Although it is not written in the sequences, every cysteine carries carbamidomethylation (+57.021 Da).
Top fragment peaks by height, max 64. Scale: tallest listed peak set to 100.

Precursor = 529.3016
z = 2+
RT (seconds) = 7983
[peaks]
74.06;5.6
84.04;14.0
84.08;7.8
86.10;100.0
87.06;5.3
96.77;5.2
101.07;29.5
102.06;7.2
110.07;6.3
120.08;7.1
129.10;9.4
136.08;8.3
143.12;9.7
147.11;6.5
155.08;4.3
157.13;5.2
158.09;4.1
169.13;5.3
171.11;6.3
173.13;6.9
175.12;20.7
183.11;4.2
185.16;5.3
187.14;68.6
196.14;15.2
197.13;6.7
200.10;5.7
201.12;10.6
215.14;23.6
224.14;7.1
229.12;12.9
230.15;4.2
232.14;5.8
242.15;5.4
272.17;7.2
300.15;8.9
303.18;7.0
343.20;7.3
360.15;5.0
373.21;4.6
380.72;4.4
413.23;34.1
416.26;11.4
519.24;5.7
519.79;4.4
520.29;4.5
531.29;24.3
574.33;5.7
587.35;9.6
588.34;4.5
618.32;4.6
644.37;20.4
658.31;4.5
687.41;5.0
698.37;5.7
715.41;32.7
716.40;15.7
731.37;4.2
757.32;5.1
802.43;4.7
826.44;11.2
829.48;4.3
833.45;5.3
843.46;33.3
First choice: TLQAIDLAGR, probability 99%
Formula: C45H80N14O15 | Theoretical neutral mass: 1056.5928 Da | Precursor mass error: -3.9 ppm | Explained intensity: 67% | Cleavages seen: 8 of 9 | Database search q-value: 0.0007 | Neutral mass: 1056.589 Da | Specificity: one end was not made by the enzyme | Order taken from the database: T1-L2
Identified fragments: {"74.06": "a1+", "84.04": "Q-NH3 immonium", "86.10": "L/I immonium", "101.07": "Q immonium", "158.09": "y1-NH3+", "175.12": "y1+", "187.14": "a2+", "197.13": "b2-H2O+", "200.10": "internal QA", "201.12": "internal ID-CO", "215.14": "b2+", "229.12": "internal ID", "232.14": "y2+", "242.15": "internal LQ", "300.15": "internal AID", "303.18": "y3+", "343.20": "b3+", "413.23": "y8-H2O++", "416.26": "y4+", "531.29": "y5+", "644.37": "y6+", "698.37": "y7-NH3+", "715.41": "y7+", "826.44": "y8-NH3+", "843.46": "y8+"}

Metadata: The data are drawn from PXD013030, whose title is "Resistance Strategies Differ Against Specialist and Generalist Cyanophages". Sample conditions: organism: Synechococcus; treatment: cyanophage infection. For digestion, trypsin was used. Spectra were recorded on Q Exactive using HCD fragmentation.